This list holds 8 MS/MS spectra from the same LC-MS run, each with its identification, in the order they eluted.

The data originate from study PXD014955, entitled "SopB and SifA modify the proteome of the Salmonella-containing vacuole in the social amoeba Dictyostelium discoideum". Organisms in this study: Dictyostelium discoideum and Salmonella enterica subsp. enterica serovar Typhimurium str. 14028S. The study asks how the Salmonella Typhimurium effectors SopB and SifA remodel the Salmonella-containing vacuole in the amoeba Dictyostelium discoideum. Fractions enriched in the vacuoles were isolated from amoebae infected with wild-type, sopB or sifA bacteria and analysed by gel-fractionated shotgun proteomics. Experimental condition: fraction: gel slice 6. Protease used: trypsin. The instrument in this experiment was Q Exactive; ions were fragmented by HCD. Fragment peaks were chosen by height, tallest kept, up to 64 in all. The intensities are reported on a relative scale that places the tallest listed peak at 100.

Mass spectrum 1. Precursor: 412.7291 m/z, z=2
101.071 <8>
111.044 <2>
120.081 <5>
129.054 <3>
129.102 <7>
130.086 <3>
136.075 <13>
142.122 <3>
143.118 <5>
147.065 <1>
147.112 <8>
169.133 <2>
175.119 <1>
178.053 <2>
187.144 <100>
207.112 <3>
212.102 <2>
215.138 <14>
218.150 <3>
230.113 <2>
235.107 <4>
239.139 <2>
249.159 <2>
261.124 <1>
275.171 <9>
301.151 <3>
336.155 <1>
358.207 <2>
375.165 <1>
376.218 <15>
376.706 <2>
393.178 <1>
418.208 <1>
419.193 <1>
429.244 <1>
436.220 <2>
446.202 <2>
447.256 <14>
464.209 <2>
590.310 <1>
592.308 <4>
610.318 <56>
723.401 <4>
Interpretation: TLYATGAK
Chance of being right: 0.99
Other contenders: none
Monoisotopic mass: 823.4440 Da; Precursor mass error: -0.4 ppm
What each peak is: y_1-H2O 129.102, y_1-NH3 130.086, imm(Y) 136.075, y_1 147.112, a_2 187.144, internal YA-CO 207.112, internal ATG-H2O 212.102, b_2 215.138, y_2 218.150, internal ATG 230.113, internal YA 235.107, y_3 275.171, internal ATGA 301.151, internal YAT 336.155, y_4-H2O 358.207, y_4 376.218, internal YATG 393.178, y_5-H2O 429.244, y_5 447.256, y_6-H2O 592.308, y_6 610.318, y_7 723.401

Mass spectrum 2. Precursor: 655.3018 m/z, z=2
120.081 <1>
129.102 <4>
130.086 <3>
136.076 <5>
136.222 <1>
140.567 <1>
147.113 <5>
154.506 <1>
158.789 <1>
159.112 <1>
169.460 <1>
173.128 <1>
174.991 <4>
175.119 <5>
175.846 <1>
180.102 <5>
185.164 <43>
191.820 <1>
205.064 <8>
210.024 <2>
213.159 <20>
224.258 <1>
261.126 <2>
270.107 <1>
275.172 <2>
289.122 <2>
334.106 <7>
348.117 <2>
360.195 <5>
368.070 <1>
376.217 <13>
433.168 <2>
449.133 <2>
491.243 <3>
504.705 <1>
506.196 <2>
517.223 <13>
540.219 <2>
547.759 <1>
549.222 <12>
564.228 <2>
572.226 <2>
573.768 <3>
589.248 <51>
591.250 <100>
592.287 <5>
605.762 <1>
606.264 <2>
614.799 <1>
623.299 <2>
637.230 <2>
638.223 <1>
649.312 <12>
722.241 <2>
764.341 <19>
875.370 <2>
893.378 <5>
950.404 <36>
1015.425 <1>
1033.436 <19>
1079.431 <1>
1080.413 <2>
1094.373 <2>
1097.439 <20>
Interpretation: VIM[Oxidation]GEDGTDTGAK
Chance of being right: 0.99
Other contenders: none
Monoisotopic mass: 1308.5867 Da; Precursor mass error: +1.8 ppm
What each peak is: y_1-H2O 129.102, y_1-NH3 130.086, y_1 147.113, a_2 185.164, internal M[Oxidation]G 205.064, b_2 213.159, internal IM[Oxidation] 261.126, y_3 275.172, internal M[Oxidation]GE 334.106, b_3 360.195, y_4 376.217, internal M[Oxidation]GED 449.133, y_5 491.243, y_11-CH4SO 2+ 517.223, y_11-H2O 2+ 540.219, y_11 2+ 549.222, y_12-CH4SO 2+ 573.768, y_6 592.287, y_12 2+ 605.762, y_12 2+ isotope 606.264, precursor-CH4SO 2+ 623.299, y_7 649.312, y_8 764.341, y_9-H2O 875.370, y_9 893.378, y_10 950.404, y_11-CH4SO 1033.436, y_11-H2O 1079.431, y_11-NH3 1080.413, y_11 1097.439

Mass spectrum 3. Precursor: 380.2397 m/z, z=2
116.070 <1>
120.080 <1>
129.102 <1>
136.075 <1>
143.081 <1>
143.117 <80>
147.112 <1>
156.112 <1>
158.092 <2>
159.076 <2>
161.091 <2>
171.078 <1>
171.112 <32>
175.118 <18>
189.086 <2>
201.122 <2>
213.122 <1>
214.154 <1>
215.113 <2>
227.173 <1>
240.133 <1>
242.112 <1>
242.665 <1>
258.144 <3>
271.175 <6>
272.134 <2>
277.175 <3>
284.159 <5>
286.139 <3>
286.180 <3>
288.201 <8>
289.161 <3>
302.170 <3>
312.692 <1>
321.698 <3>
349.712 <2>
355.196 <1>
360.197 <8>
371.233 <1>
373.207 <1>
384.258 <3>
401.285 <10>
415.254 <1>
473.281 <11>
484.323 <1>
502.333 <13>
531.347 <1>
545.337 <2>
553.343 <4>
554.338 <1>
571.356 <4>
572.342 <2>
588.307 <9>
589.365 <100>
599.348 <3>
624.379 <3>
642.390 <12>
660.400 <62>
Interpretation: VASTLLR
Chance of being right: 0.99
Other contenders: none
Monoisotopic mass: 758.4650 Da; Precursor mass error: -0.3 ppm
What each peak is: a_2 143.117, y_1-NH3 158.092, internal AS 159.076, internal ST-CO 161.091, b_2 171.112, y_1 175.118, internal ST 189.086, internal LL 227.173, b_3-H2O 240.133, y_4-H2O 2+ 242.665, b_3 258.144, y_2-NH3 271.175, internal STL-H2O 284.159, y_5-H2O 2+ 286.180, y_2 288.201, internal STL 302.170, y_6-H2O 2+ 321.698, precursor-H2O 2+ 371.233, internal ASTL 373.207, y_3-NH3 384.258, y_3 401.285, internal STLL 415.254, y_4-H2O 484.323, y_4 502.333, y_5-H2O 571.356, y_5-NH3 572.342, y_5 589.365, y_6-H2O 642.390, y_6 660.400

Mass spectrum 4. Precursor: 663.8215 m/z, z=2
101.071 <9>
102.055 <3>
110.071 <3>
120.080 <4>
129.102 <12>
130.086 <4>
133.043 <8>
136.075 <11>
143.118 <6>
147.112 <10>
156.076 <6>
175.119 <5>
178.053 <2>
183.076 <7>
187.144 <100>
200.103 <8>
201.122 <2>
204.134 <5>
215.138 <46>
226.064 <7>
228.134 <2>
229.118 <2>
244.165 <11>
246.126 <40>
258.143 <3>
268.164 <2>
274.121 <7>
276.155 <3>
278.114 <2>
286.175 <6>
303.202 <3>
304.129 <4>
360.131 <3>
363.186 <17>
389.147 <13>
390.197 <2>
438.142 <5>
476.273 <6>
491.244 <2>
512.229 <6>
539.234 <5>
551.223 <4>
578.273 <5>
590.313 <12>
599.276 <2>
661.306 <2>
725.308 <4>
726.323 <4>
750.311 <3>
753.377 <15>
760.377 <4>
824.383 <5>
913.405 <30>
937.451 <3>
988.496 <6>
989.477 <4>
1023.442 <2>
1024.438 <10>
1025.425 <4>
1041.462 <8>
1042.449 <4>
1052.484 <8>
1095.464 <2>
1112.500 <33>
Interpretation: TLAQC[Carbamidomethyl]YNISEK
Chance of being right: 0.99
Other contenders: none
Monoisotopic mass: 1325.6286 Da; Precursor mass error: -0.1 ppm
What each peak is: imm(Q) 101.071, imm(E) 102.055, y_1-H2O 129.102, y_1-NH3 130.086, imm(C(cam)) 133.043, imm(Y) 136.075, y_1 147.112, a_2 187.144, internal AQ 200.103, internal IS 201.122, b_2 215.138, internal NI 228.134, y_2-H2O 258.143, b_3-H2O 268.164, y_2 276.155, internal YN 278.114, b_3 286.175, internal AQC[Carbamidomethyl] 360.131, y_3 363.186, internal C[Carbamidomethyl]YN 438.142, y_4 476.273, y_8-H2O 2+ 512.229, internal C[Carbamidomethyl]YNI 551.223, y_5 590.313, y_6 753.377, y_7 913.405, y_8-NH3 1024.438, y_8 1041.462, y_9-NH3 1095.464, y_9 1112.500

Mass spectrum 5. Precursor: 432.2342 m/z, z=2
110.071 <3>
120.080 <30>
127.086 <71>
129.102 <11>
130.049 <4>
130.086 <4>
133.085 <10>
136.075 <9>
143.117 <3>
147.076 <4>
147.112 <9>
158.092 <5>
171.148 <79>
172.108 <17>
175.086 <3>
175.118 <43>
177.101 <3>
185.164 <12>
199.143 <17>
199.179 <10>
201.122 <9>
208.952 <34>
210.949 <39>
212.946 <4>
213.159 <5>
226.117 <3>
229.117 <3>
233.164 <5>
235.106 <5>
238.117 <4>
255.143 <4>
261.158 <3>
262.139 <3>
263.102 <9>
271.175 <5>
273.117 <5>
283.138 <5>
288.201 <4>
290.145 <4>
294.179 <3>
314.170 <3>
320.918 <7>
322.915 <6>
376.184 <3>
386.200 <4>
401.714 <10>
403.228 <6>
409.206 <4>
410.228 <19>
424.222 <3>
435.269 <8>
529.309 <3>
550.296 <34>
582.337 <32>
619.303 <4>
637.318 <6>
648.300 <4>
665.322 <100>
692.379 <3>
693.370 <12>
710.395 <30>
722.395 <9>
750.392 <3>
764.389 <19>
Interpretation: VVDFLDR
Chance of being right: 0.99
Other contenders: none
Monoisotopic mass: 862.4549 Da; Precursor mass error: -1.2 ppm
What each peak is: imm(F) 120.080, y_1-NH3 158.092, a_2 171.148, y_1 175.118, b_2 199.143, internal LD-CO 201.122, internal LD 229.117, internal FL-CO 233.164, internal DF-CO 235.106, internal FL 261.158, internal DF 263.102, y_2-NH3 273.117, y_2 290.145, b_3 314.170, internal DFL 376.184, y_3-NH3 386.200, y_3 403.228, y_4 550.296, y_5-NH3 648.300, y_5 665.322, y_6 764.389

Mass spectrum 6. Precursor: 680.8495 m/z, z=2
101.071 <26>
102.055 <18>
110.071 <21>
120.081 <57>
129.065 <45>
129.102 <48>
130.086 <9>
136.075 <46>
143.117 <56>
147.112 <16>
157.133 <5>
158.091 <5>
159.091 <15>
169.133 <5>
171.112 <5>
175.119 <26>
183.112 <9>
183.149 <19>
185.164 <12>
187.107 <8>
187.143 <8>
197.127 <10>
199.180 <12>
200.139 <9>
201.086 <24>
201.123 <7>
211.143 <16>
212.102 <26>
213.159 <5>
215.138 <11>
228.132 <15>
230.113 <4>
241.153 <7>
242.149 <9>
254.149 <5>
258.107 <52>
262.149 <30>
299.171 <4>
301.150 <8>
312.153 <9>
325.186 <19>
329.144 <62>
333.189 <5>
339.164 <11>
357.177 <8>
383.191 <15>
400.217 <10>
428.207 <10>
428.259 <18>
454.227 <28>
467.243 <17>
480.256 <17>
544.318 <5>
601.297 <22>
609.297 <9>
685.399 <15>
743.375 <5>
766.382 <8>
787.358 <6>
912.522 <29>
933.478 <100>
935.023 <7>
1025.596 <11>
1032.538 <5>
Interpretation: GAEAVPNIEFWK
Chance of being right: 0.99
Other contenders: none
Monoisotopic mass: 1359.6823 Da; Precursor mass error: +1.6 ppm
What each peak is: a_2 101.071, imm(E) 102.055, imm(F) 120.081, b_2 129.065, y_1-H2O 129.102, y_1-NH3 130.086, y_1 147.112, imm(W) 159.091, a_3 230.113, b_3 258.107, a_4 301.150, internal PNI 325.186, b_4 329.144, y_2 333.189, internal NIE-H2O 339.164, internal NIE 357.177, a_5 400.217, b_5 428.207, internal PNIE 454.227, y_7 2+ 467.243, y_3 480.256, internal PNIEF 601.297, y_4 609.297, y_7 933.478, y_8 1032.538

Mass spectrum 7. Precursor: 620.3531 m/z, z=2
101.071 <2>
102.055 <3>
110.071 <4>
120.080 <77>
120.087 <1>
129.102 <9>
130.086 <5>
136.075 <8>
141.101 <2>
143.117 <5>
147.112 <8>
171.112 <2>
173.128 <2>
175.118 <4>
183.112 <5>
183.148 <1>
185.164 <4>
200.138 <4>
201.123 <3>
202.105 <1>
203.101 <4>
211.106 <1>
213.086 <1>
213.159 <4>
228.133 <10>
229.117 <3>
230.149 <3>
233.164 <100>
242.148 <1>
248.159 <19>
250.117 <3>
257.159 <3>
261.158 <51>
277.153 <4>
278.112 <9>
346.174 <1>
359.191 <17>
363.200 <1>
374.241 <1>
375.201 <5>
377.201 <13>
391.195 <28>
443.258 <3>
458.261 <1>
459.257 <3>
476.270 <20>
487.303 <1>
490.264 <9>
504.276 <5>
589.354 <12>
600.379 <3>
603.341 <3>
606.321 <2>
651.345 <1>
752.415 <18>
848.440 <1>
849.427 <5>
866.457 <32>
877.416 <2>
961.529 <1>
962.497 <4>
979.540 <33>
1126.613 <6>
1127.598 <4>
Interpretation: LFINYLVETK
Chance of being right: 0.99
Other contenders: none
Monoisotopic mass: 1238.6911 Da; Precursor mass error: +0.5 ppm
What each peak is: imm(E) 102.055, imm(F) 120.080, y_1-H2O 129.102, y_1-NH3 130.086, imm(Y) 136.075, y_1 147.112, internal LV-CO 185.164, internal IN-CO 200.138, internal VE-CO 201.123, internal VE-H2O 211.106, internal LV 213.159, internal IN 228.133, internal VE 229.117, y_2-H2O 230.149, a_2 233.164, y_2 248.159, internal NY-CO 250.117, b_2 261.158, internal YL 277.153, internal NY 278.112, y_3-H2O 359.191, b_3 374.241, internal FIN 375.201, y_3 377.201, internal INY 391.195, y_4-H2O 458.261, y_4 476.270, internal NYLV 490.264, internal INYL 504.276, y_5 589.354, b_5 651.345, y_6 752.415, y_7-H2O 848.440, y_7-NH3 849.427, y_7 866.457, y_8-H2O 961.529, y_8 979.540, y_9 1126.613

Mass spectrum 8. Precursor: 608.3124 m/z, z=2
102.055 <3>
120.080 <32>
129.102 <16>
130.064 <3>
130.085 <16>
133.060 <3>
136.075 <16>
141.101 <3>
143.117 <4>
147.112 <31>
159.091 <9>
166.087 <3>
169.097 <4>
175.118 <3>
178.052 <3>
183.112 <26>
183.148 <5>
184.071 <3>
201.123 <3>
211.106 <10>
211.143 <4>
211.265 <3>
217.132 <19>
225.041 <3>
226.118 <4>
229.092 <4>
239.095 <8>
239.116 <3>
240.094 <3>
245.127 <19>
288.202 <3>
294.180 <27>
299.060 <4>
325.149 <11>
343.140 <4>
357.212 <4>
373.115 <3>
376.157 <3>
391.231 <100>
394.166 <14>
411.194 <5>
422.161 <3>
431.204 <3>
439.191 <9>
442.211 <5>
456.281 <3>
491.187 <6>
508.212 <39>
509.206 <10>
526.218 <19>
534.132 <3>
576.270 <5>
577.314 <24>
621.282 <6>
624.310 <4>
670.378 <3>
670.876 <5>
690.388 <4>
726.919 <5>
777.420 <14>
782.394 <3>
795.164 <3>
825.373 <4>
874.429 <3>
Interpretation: [Gln->pyro-Glu]-QVNNSLWPFK
Chance of being right: 0.99
Other contenders: none
Monoisotopic mass: 1214.6084 Da; Precursor mass error: +1.5 ppm
What each peak is: imm(F) 120.080, y_1-H2O 129.102, y_1-NH3 130.085, y_1 147.112, imm(W) 159.091, a_2 183.112, internal SL 201.123, b_2 211.106, internal PF-CO 217.132, internal NN 229.092, internal PF 245.127, y_2 294.180, b_3 325.149, y_3 391.231, a_4 411.194, b_4-NH3 422.161, internal WPF 431.204, b_4 439.191, b_5-H2O 508.212, b_5 526.218, y_4 577.314, y_5 690.388, y_6 777.420, b_7 825.373, y_7-NH3 874.429